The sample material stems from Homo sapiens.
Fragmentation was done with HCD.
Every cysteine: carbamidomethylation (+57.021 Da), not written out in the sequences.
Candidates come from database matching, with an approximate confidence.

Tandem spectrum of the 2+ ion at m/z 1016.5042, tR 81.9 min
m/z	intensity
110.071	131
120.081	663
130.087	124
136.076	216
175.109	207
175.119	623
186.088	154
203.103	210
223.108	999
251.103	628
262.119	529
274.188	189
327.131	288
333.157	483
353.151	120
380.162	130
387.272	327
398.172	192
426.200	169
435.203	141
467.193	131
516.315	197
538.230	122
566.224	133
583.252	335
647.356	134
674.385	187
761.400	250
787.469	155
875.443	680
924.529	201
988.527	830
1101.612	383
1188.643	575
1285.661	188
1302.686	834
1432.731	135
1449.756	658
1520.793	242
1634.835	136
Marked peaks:
120.081 → immonium F
136.076 → immonium Y
175.119 → y1
186.088 → NA internal
223.108 → a2
251.103 → b2
262.119 → FN internal
274.188 → y2
333.157 → FNA internal
380.162 → b3-H2O
387.272 → y3
398.172 → b3
516.315 → y4
566.224 → b5-NH3
583.252 → b5
647.356 → y5
761.400 → y6
875.443 → y7
988.527 → y8
1101.612 → y9
1188.643 → y10
1285.661 → y11-NH3
1302.686 → y11
1432.731 → y12-NH3
1449.756 → y12
1520.793 → y13
1634.835 → y14
Possible sequences:
* SYFNAFNSLLNNMELVR (0.99)
Mods: none; Calculated mass: 2030.9884 Da; Error: +2.7 ppm; Explained intensity: 83%; Protein: Electrogenic aspartate/glutamate antiporter SLC25A12, mitochondrial (SLC25A12, O75746); Location: 217-233; Observed mass: 2030.994 Da